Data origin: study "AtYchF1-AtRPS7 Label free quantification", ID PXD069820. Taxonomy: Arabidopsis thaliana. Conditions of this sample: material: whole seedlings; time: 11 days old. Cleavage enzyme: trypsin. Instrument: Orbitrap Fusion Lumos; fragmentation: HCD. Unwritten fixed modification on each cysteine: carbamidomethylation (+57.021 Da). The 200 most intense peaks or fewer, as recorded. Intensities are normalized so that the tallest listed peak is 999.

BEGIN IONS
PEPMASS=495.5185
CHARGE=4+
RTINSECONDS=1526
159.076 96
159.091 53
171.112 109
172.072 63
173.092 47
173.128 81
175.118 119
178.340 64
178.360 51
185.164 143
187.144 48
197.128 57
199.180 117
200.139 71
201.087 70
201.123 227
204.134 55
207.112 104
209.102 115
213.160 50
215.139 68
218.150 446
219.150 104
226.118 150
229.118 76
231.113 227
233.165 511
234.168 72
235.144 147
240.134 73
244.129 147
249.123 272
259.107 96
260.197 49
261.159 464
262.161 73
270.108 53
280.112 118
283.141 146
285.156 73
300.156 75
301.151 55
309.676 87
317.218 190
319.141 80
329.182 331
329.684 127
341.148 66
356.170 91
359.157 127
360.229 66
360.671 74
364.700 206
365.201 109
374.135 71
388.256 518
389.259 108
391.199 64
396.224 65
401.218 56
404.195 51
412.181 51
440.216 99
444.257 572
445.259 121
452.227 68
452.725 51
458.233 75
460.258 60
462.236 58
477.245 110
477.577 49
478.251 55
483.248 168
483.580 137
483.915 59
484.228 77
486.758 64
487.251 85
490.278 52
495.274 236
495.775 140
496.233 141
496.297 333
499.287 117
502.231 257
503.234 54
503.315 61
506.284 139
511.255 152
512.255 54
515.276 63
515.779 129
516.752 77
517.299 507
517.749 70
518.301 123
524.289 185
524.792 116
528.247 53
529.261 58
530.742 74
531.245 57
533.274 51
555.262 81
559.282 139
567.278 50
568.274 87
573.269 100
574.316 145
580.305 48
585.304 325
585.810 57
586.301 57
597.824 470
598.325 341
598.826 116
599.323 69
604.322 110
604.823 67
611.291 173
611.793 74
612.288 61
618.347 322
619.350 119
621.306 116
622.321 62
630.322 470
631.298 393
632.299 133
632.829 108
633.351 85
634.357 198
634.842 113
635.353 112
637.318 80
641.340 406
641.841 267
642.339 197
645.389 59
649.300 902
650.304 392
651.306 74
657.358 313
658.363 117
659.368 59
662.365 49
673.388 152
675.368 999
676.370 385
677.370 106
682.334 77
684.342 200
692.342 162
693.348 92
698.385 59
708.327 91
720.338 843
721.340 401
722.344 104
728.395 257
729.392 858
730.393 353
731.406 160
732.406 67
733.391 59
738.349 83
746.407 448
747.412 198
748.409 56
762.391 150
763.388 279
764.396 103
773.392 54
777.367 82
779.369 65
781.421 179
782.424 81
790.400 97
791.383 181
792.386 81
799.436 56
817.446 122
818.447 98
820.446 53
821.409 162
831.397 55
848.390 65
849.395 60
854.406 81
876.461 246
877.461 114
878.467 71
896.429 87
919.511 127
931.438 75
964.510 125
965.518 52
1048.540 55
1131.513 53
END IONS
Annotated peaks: y7 919.51, y7^2+ 460.26, y8^2+ 524.29, y9^2+ 597.82, y10^2+ 641.34, b2 301.15, b5 585.30, b6 698.39, y4-NH3^2+ 235.14, y8-NH3^2+ 515.78, y10-NH3^2+ 632.83, b2-H2O 283.14, b3-H2O 396.22, b5-NH3 568.27, b8-NH3^2+ 458.23, y8^2+ iso1 524.79, y9^2+ iso1 598.33, y9^2+ iso2 598.83, y9^2+ iso3 599.32, y10^2+ iso1 641.84, y10^2+ iso2 642.34
Assignment: EK[Carbamyl]IGNLSFQNYRPNKK
Reliability: 0.25
Other possibilities: [Carbamyl]-EKIGNLSFQNYRPNKK (0.15)
Positional isomers that this scan does not fully resolve.